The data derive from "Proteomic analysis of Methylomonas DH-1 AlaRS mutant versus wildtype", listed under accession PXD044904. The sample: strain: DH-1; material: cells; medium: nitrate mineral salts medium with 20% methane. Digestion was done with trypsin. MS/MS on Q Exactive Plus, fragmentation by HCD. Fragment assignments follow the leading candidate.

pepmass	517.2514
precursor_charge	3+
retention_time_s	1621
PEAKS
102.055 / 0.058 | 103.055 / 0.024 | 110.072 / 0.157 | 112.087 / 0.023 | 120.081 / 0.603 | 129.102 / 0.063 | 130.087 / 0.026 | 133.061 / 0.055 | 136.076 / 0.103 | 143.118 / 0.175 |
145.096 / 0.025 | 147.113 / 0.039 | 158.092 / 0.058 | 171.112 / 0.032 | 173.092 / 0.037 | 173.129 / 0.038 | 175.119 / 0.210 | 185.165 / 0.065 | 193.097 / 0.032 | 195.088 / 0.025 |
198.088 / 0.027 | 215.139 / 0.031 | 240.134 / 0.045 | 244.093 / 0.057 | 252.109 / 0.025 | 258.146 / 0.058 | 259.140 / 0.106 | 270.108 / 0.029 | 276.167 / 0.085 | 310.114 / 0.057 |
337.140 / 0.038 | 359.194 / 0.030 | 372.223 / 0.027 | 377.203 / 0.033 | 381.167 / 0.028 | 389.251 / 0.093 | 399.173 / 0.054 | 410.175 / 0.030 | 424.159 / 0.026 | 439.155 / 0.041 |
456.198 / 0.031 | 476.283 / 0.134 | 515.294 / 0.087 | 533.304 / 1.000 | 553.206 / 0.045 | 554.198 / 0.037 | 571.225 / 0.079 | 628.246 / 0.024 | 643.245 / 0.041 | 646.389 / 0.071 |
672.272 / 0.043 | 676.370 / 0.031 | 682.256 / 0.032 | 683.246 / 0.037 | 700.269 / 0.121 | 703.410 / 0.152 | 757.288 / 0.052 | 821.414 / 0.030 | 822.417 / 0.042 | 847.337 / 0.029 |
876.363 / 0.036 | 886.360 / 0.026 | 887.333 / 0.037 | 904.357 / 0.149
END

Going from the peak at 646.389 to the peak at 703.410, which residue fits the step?
Between the peaks lies a gap of 57.021, matching glycine (G), for which the residue mass is 57.021.

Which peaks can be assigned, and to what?
y1: 175.119
y2: 276.167
y3: 389.251
y4: 476.283
y5: 533.304
y6: 646.389
y7: 703.410
b3: 399.173
b4: 456.198
b5: 571.225
b6: 700.269
b7: 847.337
b8: 904.357
y1-NH3: 158.092
y2-NH3: 259.140
y3-NH3: 372.223
y5-H2O: 515.294
b3-H2O: 381.167
b5-NH3: 554.198
b6-H2O: 682.256
b6-NH3: 683.246
b8-NH3: 887.333
a6: 672.272
a8: 876.363
internal-GI-CO: 143.118
internal-GI: 171.112
internal-HG: 195.088
internal-LT: 215.139
internal-IGS-H2O: 240.134
internal-NH: 252.109
internal-IGS: 258.146
internal-HGD: 310.114
internal-GSLT: 359.194
internal-NHGD: 424.159
internal-HGDE: 439.155
imm. E: 102.055
imm. H: 110.072
imm. R-NH3: 112.087
imm. F: 120.081

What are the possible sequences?
1) FNHGDEFGIGSLTR 99%

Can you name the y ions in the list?
y1, y2, y3, y4, y5, y6 and y7.